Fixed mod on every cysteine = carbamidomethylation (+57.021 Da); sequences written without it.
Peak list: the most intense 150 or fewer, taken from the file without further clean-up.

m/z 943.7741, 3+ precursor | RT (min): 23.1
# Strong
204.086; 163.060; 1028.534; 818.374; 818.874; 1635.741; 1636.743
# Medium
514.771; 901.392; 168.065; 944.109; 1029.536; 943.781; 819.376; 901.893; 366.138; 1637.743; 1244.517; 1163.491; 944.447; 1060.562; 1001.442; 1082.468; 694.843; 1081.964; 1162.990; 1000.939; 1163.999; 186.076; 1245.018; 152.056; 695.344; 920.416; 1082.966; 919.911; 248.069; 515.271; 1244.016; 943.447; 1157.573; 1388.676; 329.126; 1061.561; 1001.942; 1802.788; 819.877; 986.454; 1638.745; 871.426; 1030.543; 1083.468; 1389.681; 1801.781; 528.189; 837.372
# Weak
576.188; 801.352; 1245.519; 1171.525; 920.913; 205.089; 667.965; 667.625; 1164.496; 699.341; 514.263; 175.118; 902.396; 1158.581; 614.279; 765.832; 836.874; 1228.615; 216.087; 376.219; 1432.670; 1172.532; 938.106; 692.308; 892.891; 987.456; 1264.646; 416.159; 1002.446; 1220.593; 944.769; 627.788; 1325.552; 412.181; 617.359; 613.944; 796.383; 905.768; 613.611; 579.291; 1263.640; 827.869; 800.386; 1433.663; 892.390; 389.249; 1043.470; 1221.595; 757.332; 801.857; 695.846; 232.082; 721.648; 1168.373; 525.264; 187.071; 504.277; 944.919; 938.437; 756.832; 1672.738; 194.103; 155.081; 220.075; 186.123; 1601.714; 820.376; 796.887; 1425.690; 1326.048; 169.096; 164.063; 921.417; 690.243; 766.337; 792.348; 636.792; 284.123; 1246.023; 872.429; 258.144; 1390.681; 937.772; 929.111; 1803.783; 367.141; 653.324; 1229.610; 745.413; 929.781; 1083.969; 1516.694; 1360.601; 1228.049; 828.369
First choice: RLEDGQTADGQTEEAAEPGEQLQTQK
Confidence in the match: 0.99
Modifications: none | Calculated monoisotopic mass: 2828.3060 Da | Precursor error: -2.0 ppm | Explained intensity: 28% | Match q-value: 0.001 | Observed mass: 2828.300 Da | Cleavage: one end was not made by the enzyme | Stretches of unproven order: R1-D4, G5-Q6, P18-E20, T24-K26
Interpreted peaks:
| m/z | ion |
|---|---|
| 258.144 | y(2)-NH3 |
| 284.123 | internal EPG |
| 376.219 | y(3) |
| 412.181 | internal PGEQ |
| 504.277 | y(4) |
| 514.263 | b(4) |
| 514.771 | y(9)(2+) |
| 515.271 | y(9)(2+) isotope |
| 525.264 | internal PGEQL |
| 579.291 | y(10)(2+) |
| 617.359 | y(5) |
| 627.788 | b(12)-H2O(2+) |
| 636.792 | b(12)(2+) |
| 653.324 | internal PGEQLQ |
| 692.308 | b(13)-H2O(2+) |
| 699.341 | b(6) |
| 745.413 | y(6) |
| 756.832 | b(14)-H2O(2+) |
| 757.332 | b(14)-H2O(2+) isotope |
| 765.832 | b(14)(2+) |
| 766.337 | b(14)(2+) isotope |
| 792.348 | b(15)-H2O(2+) |
| 800.386 | b(7) |
| 801.352 | b(15)(2+) |
| 801.857 | b(15)(2+) isotope |
| 827.869 | b(16)-H2O(2+) |
| 828.369 | b(16)-H2O(2+) isotope |
| 836.874 | b(16)(2+) |
| 837.372 | b(16)(2+) isotope |
| 871.426 | b(8) |
| 872.429 | b(8) isotope |
| 892.390 | b(17)-H2O(2+) |
| 892.891 | b(17)-H2O(2+) isotope |
| 901.392 | b(17)(2+) |
| 901.893 | b(17)(2+) isotope |
| 902.396 | b(17)(2+) 2nd isotope |
| 937.772 | precursor-H2O(3+) |
| 938.106 | precursor-H2O(3+) isotope |
| 938.437 | precursor-H2O(3+) 2nd isotope |
| 986.454 | b(9) |
| 987.456 | b(9) isotope |
| 1028.534 | y(9) |
| 1029.536 | y(9) isotope |
| 1030.543 | y(9) 2nd isotope |
| 1043.470 | b(10) |
| 1157.573 | y(10) |
| 1158.581 | y(10) isotope |
| 1171.525 | b(11) |
| 1172.532 | b(11) isotope |
| 1228.615 | y(11) |
| 1229.610 | y(11) isotope |
| 1601.714 | b(15) |
| 1672.738 | b(16) |
| 1801.781 | b(17) |
| 1802.788 | b(17) isotope |
| 1803.783 | b(17) 2nd isotope |

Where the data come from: The protein sample was treated with trypsin for digestion. Tandem mass spectra were obtained by HCD.